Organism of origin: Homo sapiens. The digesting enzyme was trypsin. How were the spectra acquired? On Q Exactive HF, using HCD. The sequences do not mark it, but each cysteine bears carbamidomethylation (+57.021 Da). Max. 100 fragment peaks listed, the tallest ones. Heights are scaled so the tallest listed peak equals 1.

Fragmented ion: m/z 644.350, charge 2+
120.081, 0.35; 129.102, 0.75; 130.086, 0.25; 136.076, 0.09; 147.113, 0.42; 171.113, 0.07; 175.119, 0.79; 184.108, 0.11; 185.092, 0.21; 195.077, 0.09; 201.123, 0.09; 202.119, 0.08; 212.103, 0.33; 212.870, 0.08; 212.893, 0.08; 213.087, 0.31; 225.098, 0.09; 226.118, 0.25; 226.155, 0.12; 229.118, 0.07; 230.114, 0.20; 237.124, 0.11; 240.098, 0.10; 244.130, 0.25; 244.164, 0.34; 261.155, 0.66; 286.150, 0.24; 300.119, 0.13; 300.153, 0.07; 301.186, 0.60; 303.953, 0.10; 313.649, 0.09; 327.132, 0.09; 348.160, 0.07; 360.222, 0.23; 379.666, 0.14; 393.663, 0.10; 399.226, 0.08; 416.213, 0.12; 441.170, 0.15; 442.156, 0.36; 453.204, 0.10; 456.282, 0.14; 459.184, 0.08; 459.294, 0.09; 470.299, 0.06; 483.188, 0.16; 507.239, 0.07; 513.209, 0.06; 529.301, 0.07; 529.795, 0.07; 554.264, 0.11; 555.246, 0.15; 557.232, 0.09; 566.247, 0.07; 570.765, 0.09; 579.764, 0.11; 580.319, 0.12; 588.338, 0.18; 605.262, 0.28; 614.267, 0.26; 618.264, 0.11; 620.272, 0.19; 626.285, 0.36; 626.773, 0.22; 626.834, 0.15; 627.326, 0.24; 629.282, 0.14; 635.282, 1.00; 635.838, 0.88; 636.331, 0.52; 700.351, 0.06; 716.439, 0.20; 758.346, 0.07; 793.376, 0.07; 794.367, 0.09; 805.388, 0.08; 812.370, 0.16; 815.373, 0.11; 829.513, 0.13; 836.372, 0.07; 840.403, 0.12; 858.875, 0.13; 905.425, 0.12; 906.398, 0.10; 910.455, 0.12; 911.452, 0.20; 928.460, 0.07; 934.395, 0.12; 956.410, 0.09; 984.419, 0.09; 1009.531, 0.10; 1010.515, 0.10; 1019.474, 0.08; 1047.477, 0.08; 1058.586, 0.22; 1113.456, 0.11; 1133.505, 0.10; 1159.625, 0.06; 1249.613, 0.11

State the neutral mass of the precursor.
Neutral mass = 2 × (m/z − 1.00728) = 1286.685 Da.

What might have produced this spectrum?
#1 QTNDLKEVVNK, probability 0.99

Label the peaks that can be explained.
mz,ion
129.102,y1-H2O
130.086,y1-NH3
147.113,y1
202.119,a2
212.103,b2-H2O
213.087,b2-NH3
230.114,b2
244.130,y2-NH3
261.155,y2
327.132,b3-NH3
360.222,y3
441.170,b4-H2O
442.156,b4-NH3
456.282,int KEVV
459.184,b4
459.294,y4
470.299,int LKEV
529.795,y9++
554.264,b5-H2O
555.246,b5-NH3
580.319,y10++
588.338,y5
635.838,prec-NH3++
700.351,b6
716.439,y6
812.370,b7-NH3
829.513,y7
910.455,b8-H2O
911.452,b8-NH3
928.460,b8
1009.531,b9-H2O
1010.515,b9-NH3
1058.586,y9
1159.625,y10

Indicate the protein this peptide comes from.
Small ribosomal subunit protein eS1 (RPS3A, P61247), residues 177 to 187.

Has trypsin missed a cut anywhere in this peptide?
It contains 1, located after K6.

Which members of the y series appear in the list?
y1, y2, y3, y4, y5, y6, y7, y9 and y10.